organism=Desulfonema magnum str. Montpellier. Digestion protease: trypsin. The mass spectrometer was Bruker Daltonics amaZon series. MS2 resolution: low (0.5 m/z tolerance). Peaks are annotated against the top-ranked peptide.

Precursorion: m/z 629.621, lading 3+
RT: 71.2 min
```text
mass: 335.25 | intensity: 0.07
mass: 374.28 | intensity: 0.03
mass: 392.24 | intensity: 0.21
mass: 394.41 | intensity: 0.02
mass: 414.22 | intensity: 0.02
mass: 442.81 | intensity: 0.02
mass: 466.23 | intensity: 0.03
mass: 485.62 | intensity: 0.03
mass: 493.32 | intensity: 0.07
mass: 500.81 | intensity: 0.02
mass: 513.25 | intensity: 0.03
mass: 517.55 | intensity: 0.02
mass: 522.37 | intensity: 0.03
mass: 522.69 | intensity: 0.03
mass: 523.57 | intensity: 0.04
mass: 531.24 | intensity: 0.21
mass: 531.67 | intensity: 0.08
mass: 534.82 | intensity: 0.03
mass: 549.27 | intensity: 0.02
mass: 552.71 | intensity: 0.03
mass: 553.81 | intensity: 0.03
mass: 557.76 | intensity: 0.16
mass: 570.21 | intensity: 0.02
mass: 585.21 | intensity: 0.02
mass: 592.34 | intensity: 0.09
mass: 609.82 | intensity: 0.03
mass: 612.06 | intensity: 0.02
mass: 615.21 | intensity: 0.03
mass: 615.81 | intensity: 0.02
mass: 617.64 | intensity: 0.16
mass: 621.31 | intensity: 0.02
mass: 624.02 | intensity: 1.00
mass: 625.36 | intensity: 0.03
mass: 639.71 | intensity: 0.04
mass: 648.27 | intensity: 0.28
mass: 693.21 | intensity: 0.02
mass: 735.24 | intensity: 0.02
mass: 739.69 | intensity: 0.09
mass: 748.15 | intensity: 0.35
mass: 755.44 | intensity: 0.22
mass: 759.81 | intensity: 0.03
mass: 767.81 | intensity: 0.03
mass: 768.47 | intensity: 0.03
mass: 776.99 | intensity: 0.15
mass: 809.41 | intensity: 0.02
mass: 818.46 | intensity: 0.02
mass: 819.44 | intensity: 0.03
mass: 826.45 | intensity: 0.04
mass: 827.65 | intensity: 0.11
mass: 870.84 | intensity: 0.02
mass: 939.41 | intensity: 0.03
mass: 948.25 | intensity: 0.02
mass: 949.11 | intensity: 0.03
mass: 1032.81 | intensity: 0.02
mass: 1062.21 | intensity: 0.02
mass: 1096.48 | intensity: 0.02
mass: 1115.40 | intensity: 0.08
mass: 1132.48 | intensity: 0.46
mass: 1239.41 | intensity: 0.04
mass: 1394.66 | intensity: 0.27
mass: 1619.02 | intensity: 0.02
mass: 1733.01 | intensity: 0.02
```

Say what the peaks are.
335.25: y3
392.24: y4
493.32: y5
592.34: y6
755.44: y7
826.45: y8
939.41: y9
570.21: b5
948.25: b9
531.24: b10++
1132.48: b11
648.27: b12++
1394.66: b13
748.15: b14++
776.99: b15++
827.65: b16++
374.28: y4-H2O
522.37: b10-H2O++
1115.40: b11-NH3
818.46: b16-H2O++
557.76: b11-H2O++ or y16+++
739.69: b14-H2O++ or b14-NH3++
624.02: parent-H2O+++

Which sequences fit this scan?
GC[Carbamidomethyl]QHSTGGYLAYVTGTSK, 0.99

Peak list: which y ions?
y3, y4, y5, y6, y7, y8 and y9.